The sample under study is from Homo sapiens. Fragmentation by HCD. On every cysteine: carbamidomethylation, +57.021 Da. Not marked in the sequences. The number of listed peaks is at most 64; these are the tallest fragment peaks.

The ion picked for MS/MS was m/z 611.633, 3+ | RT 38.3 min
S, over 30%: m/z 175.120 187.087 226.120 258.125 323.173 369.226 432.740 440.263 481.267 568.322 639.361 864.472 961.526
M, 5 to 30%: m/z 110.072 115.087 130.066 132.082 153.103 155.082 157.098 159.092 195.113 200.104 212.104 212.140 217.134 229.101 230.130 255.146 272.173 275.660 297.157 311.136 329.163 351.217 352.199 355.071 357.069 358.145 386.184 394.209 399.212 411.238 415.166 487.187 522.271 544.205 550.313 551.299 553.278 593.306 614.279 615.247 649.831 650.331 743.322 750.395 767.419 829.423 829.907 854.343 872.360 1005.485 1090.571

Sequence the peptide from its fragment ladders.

A precursor at m/z 611.633 with charge 3+ means a neutral mass of 1831.877 Da.

Stepping through the y ions from the C-terminus, beginning from water plus a proton (19.018):
y1 175.120: +156.102 = R
y2 272.173: +97.053 = P
y3 369.226: +97.053 = P
y4 440.263: +71.037 = A
y5 568.322: +128.059 = Q
y6 639.361: +71.039 = A
y7 767.419: +128.058 = Q
y8 864.472: +97.053 = P
y9 961.526: +97.054 = P
y10 1090.571: +129.045 = E
Between the last y ion and the whole peptide (MH+): 742.31 = an unread stretch

In the b series, reading runs from the N-terminus and begins at a proton (1.007):
b2 258.125: +257.118 = tentatively A + W, or E + K, or E + Q, order unknown
b3 329.163: +71.038 = A
b4 386.184: +57.021 = G
b6 614.279: +228.095 = tentatively D + L/I, or E + V, or M + P, or N + N, order unknown
b7 743.322: +129.043 = E
b8 872.360: +129.038 = E

These steps get as far as <257.118>AG<228.095>EEPPQAQAPPR, leaving the gaps open.

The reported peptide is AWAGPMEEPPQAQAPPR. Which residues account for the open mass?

257.118: AW, 257.116 by calculation
228.095: PM, 228.093 by calculation
Its calculated mass is 1831.868 Da, and the precursor gives 1831.877.

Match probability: 99%
Peaks accounted for: 155.082: internal-GP, 159.092: imm. W, 175.120: y1, 195.113: internal-PP, 200.104: internal-QA, 226.120: internal-PQ, 229.101: internal-PM, 230.130: a2, 255.146: y2-NH3, 258.125: b2, 272.173: y2, 297.157: internal-PQA, 323.173: internal-PPQ, 329.163: b3, 351.217: y3-H2O, 352.199: y3-NH3, 358.145: internal-PME, 369.226: y3, 386.184: b4, 394.209: internal-PPQA, 415.166: internal-GPME, 432.740: y8 2+, 440.263: y4, 481.267: y9 2+, 487.187: internal-PMEE, 522.271: internal-PPQAQ, 551.299: y5-NH3, 568.322: y5, 593.306: internal-PPQAQA, 614.279: b6, 639.361: y6, 743.322: b7, 750.395: y7-NH3, 767.419: y7, 864.472: y8, 872.360: b8, 961.526: y9, 1090.571: y10